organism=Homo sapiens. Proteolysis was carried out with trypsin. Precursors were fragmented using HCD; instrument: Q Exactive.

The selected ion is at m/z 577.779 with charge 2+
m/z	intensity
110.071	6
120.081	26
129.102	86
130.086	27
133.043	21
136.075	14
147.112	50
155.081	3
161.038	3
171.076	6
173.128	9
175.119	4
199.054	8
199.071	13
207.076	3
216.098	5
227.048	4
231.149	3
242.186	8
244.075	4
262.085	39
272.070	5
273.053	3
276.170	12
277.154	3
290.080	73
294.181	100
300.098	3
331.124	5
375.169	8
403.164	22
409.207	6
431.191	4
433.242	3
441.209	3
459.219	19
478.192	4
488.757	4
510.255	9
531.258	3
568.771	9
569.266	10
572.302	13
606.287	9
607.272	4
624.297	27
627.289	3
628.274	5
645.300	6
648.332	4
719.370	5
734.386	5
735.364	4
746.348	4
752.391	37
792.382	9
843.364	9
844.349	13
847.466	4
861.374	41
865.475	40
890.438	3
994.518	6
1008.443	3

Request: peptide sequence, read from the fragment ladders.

Since the precursor at m/z 577.779 has charge 2+, its neutral mass is 1153.543 Da.

y ions, from the C-terminus, starting at water plus a proton (19.018):
y1 147.112: +128.094 = K
y2 294.181: +147.069 = F
y3 409.207: +115.026 = D
y4 510.255: +101.048 = T
y5 624.297: +114.042 = N
y6 752.391: +128.094 = K
y7 865.475: +113.084 = L/I
y8 994.518: +129.043 = E
Gap between the last y ion and the whole peptide (MH+): 160.03 = C(+57.02)

In the b series, reading runs from the N-terminus and begins at a proton (1.007):
b2 290.080: +289.073 = a gap that fits C(+57.02) + E (order open)
b3 403.164: +113.084 = L/I
b4 531.258: +128.094 = K
b5 645.300: +114.042 = N
b6 746.348: +101.048 = T
b7 861.374: +115.026 = D
b8 1008.443: +147.069 = F
Beyond the last b ion, up to the whole peptide (MH+, less water): 128.10 = K

The matched peptide is C(cam)EIKNTDFK, calculated mass 1153.544 Da. Note that the steps do not separate L from I.

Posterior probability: 0.99
Ion assignments: 120.08 -> Imm-F | 129.10 -> y(1)-H2O | 130.09 -> y(1)-NH3 | 133.04 -> a(1) | 147.11 -> y(1) | 216.10 -> NT internal | 242.19 -> IK internal | 262.09 -> a(2) | 272.07 -> b(2)-H2O | 276.17 -> y(2)-H2O | 277.15 -> y(2)-NH3 | 290.08 -> b(2) | 294.18 -> y(2) | 331.12 -> NTD internal | 375.17 -> a(3) | 403.16 -> b(3) | 409.21 -> y(3) | 431.19 -> b(7)^2 | 433.24 -> y(7)^2 | 459.22 -> KNTD internal | 478.19 -> NTDF internal | 488.76 -> y(8)-H2O^2 | 510.26 -> y(4) | 531.26 -> b(4) | 568.77 -> precursor-H2O^2 | 569.27 -> precursor-NH3^2 | 606.29 -> y(5)-H2O | 607.27 -> y(5)-NH3 | 624.30 -> y(5) | 627.29 -> b(5)-H2O | 628.27 -> b(5)-NH3 | 645.30 -> b(5) | 734.39 -> y(6)-H2O | 735.36 -> y(6)-NH3 | 746.35 -> b(6) | 752.39 -> y(6) | 843.36 -> b(7)-H2O | 844.35 -> b(7)-NH3 | 847.47 -> y(7)-H2O | 861.37 -> b(7) | 865.48 -> y(7) | 994.52 -> y(8) | 1008.44 -> b(8)